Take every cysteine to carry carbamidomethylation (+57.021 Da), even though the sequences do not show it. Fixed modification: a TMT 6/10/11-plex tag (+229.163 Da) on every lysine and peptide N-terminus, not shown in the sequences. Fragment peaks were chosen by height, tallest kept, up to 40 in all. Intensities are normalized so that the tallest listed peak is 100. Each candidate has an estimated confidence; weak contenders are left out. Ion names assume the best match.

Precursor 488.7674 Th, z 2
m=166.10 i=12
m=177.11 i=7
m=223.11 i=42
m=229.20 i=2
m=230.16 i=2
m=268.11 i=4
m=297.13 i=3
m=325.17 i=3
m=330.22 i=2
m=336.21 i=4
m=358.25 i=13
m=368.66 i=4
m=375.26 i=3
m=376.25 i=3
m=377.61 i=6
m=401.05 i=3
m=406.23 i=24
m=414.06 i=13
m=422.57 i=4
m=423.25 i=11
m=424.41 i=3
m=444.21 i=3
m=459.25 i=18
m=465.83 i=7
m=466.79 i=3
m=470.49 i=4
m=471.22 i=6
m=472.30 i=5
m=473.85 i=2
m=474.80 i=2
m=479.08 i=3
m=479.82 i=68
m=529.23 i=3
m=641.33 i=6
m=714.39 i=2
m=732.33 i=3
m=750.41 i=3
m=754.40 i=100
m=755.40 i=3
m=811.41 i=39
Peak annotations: y1 +F at 166.10, y2 +G at 223.11, y3 +L at 336.21, b1 +Q at 358.25, b4 +EPG at 641.33, b5 +L at 754.40, b6 +G at 811.41, a1 at 330.22, a2 at 459.25, p-H2O++ at 479.82, b5 isotope at 755.40
Peptide: QEPGLGF (95%)
Chemical formula: C42[13C]4H70N9[15N]O13
Precursor error: -2.6 ppm
Cleavages seen: 4 of 6
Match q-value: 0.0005
From protein: Medium-chain specific acyl-CoA dehydrogenase, mitochondrial (Acadm, P08503)
Position in protein: 31-37
Measured neutral mass: 975.520 Da
Residues whose order the peaks leave open: E2-G4

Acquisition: The sample is from Rattus norvegicus. Proteins were cut into peptides with trypsin. Acquired on Orbitrap Fusion Lumos with CID. Fragment tolerance: 0.5 m/z.